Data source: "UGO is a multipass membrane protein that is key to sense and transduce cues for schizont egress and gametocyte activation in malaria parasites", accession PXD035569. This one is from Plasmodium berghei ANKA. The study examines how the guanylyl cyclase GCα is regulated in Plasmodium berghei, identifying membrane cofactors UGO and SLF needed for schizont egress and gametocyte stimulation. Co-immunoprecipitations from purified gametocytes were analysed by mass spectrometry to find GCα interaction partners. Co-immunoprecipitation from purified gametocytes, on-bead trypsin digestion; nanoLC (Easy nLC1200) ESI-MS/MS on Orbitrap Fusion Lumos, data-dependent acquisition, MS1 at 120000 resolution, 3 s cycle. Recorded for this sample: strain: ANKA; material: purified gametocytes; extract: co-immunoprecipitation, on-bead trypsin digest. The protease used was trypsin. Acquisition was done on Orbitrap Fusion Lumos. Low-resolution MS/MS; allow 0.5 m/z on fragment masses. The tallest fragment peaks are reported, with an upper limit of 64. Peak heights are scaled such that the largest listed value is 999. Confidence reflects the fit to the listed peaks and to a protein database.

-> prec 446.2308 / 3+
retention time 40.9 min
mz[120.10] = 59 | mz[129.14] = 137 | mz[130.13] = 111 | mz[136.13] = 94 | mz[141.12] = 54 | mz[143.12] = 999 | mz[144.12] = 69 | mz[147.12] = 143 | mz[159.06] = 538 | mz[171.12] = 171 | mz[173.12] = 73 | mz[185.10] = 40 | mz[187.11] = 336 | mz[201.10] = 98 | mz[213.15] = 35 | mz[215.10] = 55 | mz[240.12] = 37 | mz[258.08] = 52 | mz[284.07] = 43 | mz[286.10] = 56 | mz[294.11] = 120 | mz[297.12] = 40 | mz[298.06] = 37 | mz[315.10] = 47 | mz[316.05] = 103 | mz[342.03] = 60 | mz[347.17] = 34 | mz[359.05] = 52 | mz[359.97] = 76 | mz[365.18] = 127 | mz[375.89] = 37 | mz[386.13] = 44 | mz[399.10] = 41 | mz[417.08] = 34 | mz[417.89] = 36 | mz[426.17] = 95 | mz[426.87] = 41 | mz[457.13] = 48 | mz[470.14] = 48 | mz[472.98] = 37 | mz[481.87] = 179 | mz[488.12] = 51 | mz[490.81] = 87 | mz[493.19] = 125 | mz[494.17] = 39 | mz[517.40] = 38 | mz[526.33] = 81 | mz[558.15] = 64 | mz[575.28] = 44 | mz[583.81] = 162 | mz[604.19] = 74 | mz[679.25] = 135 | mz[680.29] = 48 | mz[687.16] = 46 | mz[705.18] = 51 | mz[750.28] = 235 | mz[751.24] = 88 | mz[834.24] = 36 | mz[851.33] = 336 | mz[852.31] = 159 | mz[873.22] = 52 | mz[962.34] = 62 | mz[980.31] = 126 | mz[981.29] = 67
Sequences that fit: {"AVDAETAE[+57.0215]KAFK": "fair, 80%", "AVDAETAEK[+57.0215]AFK": "speculative, 5%"}
These differ only in where the modification sits.
Organism: Streptococcus sp.; Precursor neutral mass: 1335.671 Da
Fragment assignments (first sequence): y1 at 147.12; y2 at 294.11; y3 at 365.18; y4 at 493.19; y5 at 679.25; y6 at 750.28; y7 at 851.33; y7 2+ at 426.17; y8 at 980.31; y8 2+ at 490.81; y9 2+ at 526.33; y10 2+ at 583.81; b2 at 171.12; b3 at 286.10; y3-H2O at 347.17; y8-H2O at 962.34; y8-H2O 2+ at 481.87; a2 at 143.12; a3 at 258.08; immonium F at 120.10; y4 iso1 at 494.17; y5 iso1 at 680.29; y6 iso1 at 751.24; y7 iso1 at 852.31; y8 iso1 at 981.29